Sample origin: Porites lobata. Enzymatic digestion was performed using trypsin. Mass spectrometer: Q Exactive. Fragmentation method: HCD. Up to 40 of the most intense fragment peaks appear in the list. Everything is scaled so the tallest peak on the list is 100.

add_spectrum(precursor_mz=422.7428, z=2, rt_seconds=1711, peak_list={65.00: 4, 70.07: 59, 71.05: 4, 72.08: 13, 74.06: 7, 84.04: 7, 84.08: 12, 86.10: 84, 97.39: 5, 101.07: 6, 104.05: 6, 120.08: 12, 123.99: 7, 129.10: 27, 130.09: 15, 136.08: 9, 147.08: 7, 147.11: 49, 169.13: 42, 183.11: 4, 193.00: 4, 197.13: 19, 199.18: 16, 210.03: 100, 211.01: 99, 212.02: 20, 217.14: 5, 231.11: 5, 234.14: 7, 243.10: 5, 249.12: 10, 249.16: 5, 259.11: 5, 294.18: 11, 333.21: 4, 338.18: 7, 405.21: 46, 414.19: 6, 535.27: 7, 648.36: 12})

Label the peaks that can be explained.
70.07  P immonium
72.08  V immonium
84.08  K-NH3 immonium
86.10  L/I immonium
129.10  y1-H2O
130.09  y1-NH3
147.11  y1
169.13  a2
197.13  b2
234.14  y2
333.21  y3
535.27  y5
648.36  y6

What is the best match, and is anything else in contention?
{"PVISDVSK": 0.98}